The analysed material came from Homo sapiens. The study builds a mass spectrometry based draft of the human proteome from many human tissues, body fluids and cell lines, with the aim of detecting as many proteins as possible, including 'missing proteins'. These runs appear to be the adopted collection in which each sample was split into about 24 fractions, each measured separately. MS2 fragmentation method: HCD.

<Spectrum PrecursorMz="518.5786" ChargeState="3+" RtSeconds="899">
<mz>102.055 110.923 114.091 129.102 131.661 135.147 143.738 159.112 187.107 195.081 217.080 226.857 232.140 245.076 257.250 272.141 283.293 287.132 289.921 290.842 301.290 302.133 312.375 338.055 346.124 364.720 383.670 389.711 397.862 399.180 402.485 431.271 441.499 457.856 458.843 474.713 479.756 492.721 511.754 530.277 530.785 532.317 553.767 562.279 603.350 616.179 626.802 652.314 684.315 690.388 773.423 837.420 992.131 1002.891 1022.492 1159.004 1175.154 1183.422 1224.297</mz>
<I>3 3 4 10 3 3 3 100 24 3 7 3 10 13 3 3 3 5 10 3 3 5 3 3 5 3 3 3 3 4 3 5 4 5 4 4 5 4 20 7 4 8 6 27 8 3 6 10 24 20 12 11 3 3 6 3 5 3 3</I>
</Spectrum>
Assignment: SVDETGQM(+15.99)SATAKGR
Match confidence: high
Close rivals: none found
Modifications: oxidation on M8; Formula: C60H104N20O26S; Mass error: -0.7 ppm; Backbone bonds with an ion: 10 of 14
Fragment annotation: 102.055 is immonium E, 159.112 is a2, 187.107 is b2, 217.080 is DE-CO internal, 232.140 is y2, 245.076 is DE internal, 287.132 is TGQ internal, 302.133 is b3, 346.124 is DET internal, 431.271 is y4, 479.756 is y10-CH4SO++, 511.754 is y10++, 530.277 is y11-CH4SO++, 532.317 is y5, 553.767 is y11-NH3++, 562.279 is y11++, 603.350 is y6, 626.802 is y12++, 652.314 is y13-CH4SO++, 684.315 is y13++, 690.388 is y7, 773.423 is y8-CH4SO, 837.420 is y8, 1022.492 is y10